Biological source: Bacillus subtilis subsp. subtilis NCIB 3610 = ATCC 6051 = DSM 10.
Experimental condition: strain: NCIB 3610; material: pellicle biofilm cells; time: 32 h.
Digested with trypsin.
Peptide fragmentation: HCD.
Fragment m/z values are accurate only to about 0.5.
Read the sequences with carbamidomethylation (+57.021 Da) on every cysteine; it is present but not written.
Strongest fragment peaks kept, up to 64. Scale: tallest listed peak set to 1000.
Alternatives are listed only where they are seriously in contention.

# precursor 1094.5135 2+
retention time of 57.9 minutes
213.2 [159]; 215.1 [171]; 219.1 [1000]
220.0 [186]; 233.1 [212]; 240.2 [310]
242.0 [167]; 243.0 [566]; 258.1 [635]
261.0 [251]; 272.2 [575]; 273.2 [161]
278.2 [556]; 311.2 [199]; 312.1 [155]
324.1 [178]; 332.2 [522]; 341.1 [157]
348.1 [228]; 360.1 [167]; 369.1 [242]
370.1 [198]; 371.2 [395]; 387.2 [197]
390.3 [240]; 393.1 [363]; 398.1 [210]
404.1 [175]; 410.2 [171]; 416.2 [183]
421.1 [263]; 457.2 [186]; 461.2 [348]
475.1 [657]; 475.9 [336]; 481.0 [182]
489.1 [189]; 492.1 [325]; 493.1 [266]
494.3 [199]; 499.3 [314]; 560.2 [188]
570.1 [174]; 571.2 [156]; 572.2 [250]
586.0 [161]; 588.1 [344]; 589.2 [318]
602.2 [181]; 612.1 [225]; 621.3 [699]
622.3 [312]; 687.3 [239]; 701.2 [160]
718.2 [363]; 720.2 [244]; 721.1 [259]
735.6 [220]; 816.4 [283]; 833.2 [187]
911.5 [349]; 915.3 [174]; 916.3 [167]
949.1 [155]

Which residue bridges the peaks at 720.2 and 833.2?
Between the peaks lies a gap of 113.0, matching leucine or isoleucine (L/I), for which the residue mass is 113.1.

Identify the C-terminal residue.
K, that is, lysine.

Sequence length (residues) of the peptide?
18 residues long.

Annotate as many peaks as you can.
y2 +MK 278.2 | y3 +D 393.1 | y4 +V 492.1 | y5 +E 621.3 | y6 +V 720.2 | y7 +I 833.2 | b2 +AF 219.1 | b3 +L 332.2 | b4 +E 461.2 | b6 +QE 718.2 | y2-NH3 261.0 | y7-NH3 816.4 | b5-NH3 572.2 | b6-NH3 701.2 | y5 M+1 622.3

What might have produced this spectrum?
AFLEQEYPDFDIVEVDMK
Est. probability: 99%

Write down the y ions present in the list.
y2, y3, y4, y5, y6 and y7.

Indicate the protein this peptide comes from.
Putative pyruvyl transferase EpsI (epsI, P71058), residues 64 to 81.

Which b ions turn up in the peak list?
b2, b3, b4 and b6.

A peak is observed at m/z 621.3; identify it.
m/z 621.3 is due to y5, that is, the last 5 residues (EVDMK), charge 1+.